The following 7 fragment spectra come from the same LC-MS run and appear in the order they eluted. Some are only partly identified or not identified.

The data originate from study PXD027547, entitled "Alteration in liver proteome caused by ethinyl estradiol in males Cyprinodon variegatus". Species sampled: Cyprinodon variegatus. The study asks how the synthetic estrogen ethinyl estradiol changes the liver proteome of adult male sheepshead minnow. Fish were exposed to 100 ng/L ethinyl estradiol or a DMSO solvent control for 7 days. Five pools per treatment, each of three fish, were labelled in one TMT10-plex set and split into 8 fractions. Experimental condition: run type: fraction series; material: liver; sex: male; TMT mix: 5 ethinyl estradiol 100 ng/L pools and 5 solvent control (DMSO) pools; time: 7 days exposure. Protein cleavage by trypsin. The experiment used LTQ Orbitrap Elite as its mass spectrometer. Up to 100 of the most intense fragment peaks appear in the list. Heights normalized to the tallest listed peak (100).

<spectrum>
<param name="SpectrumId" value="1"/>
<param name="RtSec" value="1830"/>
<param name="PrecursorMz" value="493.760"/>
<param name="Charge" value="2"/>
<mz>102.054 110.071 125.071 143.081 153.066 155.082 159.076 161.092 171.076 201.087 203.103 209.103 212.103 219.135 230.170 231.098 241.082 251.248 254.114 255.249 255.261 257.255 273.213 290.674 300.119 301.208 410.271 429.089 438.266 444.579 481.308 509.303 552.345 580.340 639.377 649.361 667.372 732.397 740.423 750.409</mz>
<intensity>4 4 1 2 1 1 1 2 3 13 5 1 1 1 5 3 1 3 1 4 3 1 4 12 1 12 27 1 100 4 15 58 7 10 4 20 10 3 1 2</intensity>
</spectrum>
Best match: [TMT6plex]-AHAASTEA
Estimated probability: 0.40
What each peak is:
102.054,imm. E
110.071,imm. H
143.081,internal AA
159.076,internal AS
201.087,y2-H2O
203.103,internal TE-CO
209.103,internal HA
230.170,intact tag
231.098,internal TE
273.213,a1
290.674,b4²⁺
301.208,b1
410.271,a2
438.266,b2
481.308,a3
509.303,b3
552.345,a4
580.340,b4
639.377,a5
649.361,b5-H2O
667.372,b5
750.409,b6-H2O

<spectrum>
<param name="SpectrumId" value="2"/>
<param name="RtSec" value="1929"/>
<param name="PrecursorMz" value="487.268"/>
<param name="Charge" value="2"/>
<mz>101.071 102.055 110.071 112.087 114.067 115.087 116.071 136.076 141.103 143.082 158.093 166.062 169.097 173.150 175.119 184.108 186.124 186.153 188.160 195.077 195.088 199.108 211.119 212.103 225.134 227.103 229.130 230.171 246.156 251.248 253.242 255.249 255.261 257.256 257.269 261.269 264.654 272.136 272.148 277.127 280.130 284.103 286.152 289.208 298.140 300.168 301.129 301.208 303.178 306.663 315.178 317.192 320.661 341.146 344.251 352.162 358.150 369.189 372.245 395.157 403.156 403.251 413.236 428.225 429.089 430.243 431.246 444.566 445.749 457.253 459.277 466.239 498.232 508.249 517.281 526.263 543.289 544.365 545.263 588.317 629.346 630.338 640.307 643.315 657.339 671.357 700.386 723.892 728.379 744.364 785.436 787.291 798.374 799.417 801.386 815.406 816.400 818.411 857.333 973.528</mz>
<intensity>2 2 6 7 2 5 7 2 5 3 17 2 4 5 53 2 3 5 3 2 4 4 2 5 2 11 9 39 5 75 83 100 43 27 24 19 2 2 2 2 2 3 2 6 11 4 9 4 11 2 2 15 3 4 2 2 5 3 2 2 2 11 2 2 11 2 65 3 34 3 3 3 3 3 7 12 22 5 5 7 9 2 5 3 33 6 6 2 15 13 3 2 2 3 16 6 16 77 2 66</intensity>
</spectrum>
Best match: not identified

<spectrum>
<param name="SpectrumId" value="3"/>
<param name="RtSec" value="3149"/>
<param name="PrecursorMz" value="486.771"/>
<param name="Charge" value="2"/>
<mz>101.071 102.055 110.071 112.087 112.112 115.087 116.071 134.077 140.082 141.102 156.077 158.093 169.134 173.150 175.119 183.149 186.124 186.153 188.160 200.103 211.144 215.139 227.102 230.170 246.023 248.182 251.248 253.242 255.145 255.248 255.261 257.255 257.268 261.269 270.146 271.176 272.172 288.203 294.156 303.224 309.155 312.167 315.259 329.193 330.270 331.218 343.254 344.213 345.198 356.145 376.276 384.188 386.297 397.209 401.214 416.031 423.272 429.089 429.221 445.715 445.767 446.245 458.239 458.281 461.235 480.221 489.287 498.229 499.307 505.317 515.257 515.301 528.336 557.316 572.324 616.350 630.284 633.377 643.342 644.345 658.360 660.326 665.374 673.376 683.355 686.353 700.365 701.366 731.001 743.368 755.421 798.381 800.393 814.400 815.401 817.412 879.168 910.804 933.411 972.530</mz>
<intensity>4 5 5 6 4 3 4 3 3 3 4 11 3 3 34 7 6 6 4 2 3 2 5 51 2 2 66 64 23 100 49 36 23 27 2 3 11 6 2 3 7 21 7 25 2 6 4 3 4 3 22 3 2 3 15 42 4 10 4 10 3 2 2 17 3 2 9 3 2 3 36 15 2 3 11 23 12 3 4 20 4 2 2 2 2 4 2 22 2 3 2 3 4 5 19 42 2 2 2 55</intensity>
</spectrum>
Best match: [TMT6plex]-IDGEGPR
Estimated probability: 0.95
Explained intensity: 35%; From protein: Protein-glutamine gamma-glutamyltransferase K (A0A3Q2DTV0); Organism: Cyprinodon variegatus
What each peak is:
102.055,imm. E
112.087,imm. R-NH3
158.093,y1-NH3
175.119,y1
230.170,intact tag
255.145,y2-NH3
272.172,y2
312.167,y3-NH3
315.259,a1
329.193,y3
343.254,b1
458.239,y4
458.281,b2
498.229,y5-NH3
515.257,y5
515.301,b3
616.350,a4
630.284,y6
644.345,b4
673.376,a5
683.355,b5-H2O
701.366,b5
972.530,prec

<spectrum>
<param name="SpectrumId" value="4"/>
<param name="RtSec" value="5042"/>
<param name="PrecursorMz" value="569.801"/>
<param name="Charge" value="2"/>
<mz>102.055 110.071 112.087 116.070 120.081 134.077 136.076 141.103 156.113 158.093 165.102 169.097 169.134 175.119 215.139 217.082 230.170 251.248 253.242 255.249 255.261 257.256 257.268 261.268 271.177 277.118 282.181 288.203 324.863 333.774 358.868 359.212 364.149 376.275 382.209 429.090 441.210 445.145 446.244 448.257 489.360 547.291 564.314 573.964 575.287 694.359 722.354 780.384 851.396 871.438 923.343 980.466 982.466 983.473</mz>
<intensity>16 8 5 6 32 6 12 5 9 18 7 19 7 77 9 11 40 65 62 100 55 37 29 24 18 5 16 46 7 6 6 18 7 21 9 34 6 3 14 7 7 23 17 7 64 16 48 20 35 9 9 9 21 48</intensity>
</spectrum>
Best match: [TMT6plex]-ESEFEIR
Estimated probability: 0.85
Explained intensity: 42%; From protein: Chromosome 6 open reading frame 120 (A0A3Q2D0V6); Organism: Cyprinodon variegatus
What each peak is:
102.055,imm. E
112.087,imm. R-NH3
120.081,imm. F
158.093,y1-NH3
175.119,y1
230.170,intact tag
271.177,y2-NH3
288.203,y2
359.212,b1
364.149,internal SEF
446.244,b2
547.291,a3
564.314,y4
575.287,b3
694.359,a4
722.354,b4
780.384,y6
851.396,b5

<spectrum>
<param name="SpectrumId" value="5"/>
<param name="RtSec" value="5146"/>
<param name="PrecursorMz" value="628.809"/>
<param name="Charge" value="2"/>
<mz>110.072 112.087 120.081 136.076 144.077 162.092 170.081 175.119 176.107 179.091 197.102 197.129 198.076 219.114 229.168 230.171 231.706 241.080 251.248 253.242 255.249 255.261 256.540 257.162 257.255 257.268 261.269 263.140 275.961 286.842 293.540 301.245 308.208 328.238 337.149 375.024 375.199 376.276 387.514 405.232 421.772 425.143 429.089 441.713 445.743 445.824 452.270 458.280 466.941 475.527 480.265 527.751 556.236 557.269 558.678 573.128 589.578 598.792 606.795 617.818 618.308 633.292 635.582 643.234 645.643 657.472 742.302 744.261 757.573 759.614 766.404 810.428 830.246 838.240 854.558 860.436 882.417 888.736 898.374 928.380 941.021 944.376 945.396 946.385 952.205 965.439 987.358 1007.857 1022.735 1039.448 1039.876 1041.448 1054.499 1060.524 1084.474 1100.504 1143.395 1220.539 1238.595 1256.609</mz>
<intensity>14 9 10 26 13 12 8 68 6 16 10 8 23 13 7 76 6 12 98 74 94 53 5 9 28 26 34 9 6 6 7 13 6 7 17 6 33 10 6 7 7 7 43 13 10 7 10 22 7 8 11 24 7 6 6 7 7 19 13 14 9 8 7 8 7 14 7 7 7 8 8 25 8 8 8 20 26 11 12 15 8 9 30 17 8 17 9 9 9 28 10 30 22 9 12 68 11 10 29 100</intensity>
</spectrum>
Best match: no confident match

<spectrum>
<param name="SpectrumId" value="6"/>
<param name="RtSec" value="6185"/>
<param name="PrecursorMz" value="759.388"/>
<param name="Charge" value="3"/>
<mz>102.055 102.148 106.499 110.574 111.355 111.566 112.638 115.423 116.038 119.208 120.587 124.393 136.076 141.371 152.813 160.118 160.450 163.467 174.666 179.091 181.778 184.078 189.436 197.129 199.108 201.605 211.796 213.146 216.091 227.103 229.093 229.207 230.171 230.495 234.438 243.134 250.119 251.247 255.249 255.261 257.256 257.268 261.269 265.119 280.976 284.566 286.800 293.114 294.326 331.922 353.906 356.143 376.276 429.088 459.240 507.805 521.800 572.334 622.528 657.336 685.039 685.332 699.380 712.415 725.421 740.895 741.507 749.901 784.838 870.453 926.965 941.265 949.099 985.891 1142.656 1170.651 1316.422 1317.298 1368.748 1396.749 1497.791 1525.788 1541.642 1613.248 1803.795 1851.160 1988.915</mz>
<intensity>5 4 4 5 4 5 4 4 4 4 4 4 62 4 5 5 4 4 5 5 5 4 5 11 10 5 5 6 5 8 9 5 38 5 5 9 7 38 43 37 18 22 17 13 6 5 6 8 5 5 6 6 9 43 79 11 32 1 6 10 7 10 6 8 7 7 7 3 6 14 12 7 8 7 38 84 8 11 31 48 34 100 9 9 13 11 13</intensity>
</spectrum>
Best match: [TMT6plex]-GGDPEK[TMT6plex]QPEEVNNYEI
Estimated probability: 0.90
Explained intensity: 48%; From protein: NADH dehydrogenase [ubiquinone] 1 beta subcomplex subunit 8, mitochondrial (A0A3Q2CFJ2); Organism: Cyprinodon variegatus
What each peak is:
102.055,imm. E
136.076,imm. Y
230.171,intact tag
243.134,y2-H2O
356.143,internal PEE
459.240,b3
521.800,b6²⁺
657.336,a5
685.332,b5
712.415,internal PEK[TMT6plex]Q
1142.656,a7
1170.651,b7
1368.748,a9
1396.749,b9
1497.791,a10
1525.788,b10

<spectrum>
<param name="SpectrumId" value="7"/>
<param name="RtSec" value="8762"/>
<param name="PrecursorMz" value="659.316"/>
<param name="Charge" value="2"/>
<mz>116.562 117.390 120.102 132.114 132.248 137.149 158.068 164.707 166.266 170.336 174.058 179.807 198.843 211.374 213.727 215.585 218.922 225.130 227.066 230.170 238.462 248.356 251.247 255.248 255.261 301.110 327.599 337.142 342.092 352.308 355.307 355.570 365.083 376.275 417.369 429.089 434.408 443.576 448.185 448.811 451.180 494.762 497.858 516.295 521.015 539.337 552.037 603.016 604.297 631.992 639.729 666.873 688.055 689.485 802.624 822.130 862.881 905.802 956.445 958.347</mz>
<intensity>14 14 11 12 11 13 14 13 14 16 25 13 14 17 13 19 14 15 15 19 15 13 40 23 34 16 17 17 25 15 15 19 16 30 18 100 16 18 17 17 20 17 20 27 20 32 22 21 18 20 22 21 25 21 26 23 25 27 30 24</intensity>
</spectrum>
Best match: [Acetyl]-MEDDVFYK[TMT6plex]
Estimated probability: 0.35
What each peak is:
174.058,b1
230.170,intact tag
376.275,y1
539.337,y2